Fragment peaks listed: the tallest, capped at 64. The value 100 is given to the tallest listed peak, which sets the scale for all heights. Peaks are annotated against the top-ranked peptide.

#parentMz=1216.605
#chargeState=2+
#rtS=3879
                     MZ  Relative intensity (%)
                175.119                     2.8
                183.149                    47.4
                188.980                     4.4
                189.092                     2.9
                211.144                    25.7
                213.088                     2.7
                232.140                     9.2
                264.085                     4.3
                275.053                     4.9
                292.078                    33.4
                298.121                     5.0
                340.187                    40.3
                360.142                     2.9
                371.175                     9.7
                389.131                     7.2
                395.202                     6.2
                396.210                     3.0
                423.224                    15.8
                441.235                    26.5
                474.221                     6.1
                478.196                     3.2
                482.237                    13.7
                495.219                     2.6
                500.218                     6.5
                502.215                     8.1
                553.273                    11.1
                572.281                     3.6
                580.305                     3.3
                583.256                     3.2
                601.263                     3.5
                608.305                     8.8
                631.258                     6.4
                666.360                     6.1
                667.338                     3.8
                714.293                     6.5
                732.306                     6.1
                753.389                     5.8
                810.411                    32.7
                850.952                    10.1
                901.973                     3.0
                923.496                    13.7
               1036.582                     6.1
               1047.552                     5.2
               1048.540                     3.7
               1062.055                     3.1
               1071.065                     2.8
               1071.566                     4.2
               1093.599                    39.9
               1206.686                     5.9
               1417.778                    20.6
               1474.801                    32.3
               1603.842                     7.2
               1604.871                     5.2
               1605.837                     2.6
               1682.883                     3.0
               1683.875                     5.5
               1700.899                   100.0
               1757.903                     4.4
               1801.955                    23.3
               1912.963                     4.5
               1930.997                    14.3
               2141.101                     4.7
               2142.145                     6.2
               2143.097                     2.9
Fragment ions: y1 +R at 175.119, y2 +G at 232.140, y3 +Y at 395.202, y4 +S at 482.237, y5 +A at 553.273, y6 +L at 666.360, y7 +S at 753.389, y8 +G at 810.411, y9 +I at 923.496, y10 +L at 1036.582, y11 +G at 1093.599, y12 +I at 1206.686, y14 +PN at 1417.778, y15 +G at 1474.801, y16 +E at 1603.842, y17 +P at 1700.899, y17 2+ at 850.952, y18 +T at 1801.955, y19 +E at 1930.997, y21 2+ +PI at 1071.065, b2 +MC(cam) at 292.078, b3 +P at 389.131, b4 +I at 502.215, b5 +E at 631.258, b6 +T at 732.306, y17-H2O at 1682.883, y17-NH3 at 1683.875, y19-H2O at 1912.963, y21-H2O 2+ at 1062.055, b6-H2O at 714.293, a2 at 264.085, a4 at 474.221, int(PI-CO) at 183.149, int(PI) at 211.144, int(PIE) at 340.187, int(C(cam)PI) at 371.175, int(PIET) at 441.235, int(PEGPN) at 495.219, int(C(cam)PIE) at 500.218, int(PEGPNI) at 608.305, y21 2+ isotope at 1071.566
Match: MC(cam)PIETPEGPNIGLIGSLASYGR (99%)
Molecular formula: C105H170N28O34S2; Monoisotopic mass: 2431.1876 Da; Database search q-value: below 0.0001; Protein: DNA-directed RNA polymerase subunit beta (rpoB, A0ABY6IC83); Location: 469-491; Order not shown by the fragments: M1-C2, P10-N11

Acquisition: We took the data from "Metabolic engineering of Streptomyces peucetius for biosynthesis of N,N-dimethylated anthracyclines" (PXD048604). Sample origin: Streptomyces peucetius subsp. caesius. The peptides come from proteins digested with trypsin. The instrument was Q Exactive HF, and the fragmentation method was HCD.